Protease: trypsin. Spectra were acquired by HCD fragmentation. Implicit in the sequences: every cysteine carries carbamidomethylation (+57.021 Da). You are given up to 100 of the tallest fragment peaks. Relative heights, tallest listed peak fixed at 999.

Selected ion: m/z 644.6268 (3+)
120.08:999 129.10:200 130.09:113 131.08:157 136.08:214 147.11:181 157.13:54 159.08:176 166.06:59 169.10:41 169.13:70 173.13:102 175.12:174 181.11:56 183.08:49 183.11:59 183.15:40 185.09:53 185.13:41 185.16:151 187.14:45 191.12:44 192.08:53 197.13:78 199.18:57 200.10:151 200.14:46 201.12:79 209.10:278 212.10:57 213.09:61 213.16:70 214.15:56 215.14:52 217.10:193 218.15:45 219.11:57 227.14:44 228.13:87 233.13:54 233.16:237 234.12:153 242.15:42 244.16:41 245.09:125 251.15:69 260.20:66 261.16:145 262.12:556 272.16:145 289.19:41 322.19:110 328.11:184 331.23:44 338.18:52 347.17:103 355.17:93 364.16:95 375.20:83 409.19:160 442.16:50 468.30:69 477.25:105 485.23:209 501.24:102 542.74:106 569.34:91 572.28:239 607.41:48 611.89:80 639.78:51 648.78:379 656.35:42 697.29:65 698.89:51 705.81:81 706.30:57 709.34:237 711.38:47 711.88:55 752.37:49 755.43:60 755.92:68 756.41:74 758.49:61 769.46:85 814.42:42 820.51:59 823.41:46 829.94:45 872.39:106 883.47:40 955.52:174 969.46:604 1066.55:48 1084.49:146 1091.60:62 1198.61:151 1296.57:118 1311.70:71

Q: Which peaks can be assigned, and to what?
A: {"175.12": "y_1 +R", "338.18": "y_2 +Y", "501.24": "y_3 +Y", "572.28": "y_4 +A", "709.34": "y_5 +H", "355.17": "y_5²⁺", "969.46": "y_7 +PY", "485.23": "y_7²⁺", "1084.49": "y_8 +D", "542.74": "y_8²⁺", "1296.57": "y_10 +PN[Deamidated]", "648.78": "y_10²⁺", "705.81": "y_11²⁺ +N", "262.12": "b_2 +FN", "409.19": "b_3 +F", "639.78": "y_10-H2O²⁺", "697.29": "y_11-NH3²⁺", "245.09": "b_2-NH3", "234.12": "a_2", "181.11": "int HA-CO", "185.09": "int PN[Deamidated]-CO", "200.14": "int LN-CO", "209.10": "int HA", "212.10": "int NP", "213.09": "int PN[Deamidated]", "228.13": "int LN", "233.16": "int FL-CO", "261.16": "int FL", "328.11": "int PN[Deamidated]D", "375.20": "int NFL", "442.16": "int NPN[Deamidated]D", "120.08": "immonium F", "136.08": "immonium Y"}

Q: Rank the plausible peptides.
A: FNFLNPN[Deamidated]DPYHAYYR 0.99

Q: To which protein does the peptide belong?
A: Splicing factor 3A subunit 1 (SF3A1, Q15459), residues 81 to 95.

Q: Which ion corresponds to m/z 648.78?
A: m/z 648.78, ion y_10²⁺, the last 10 residues (PNDPYHAYYR), charge 2+.

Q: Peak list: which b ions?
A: b2 and b3.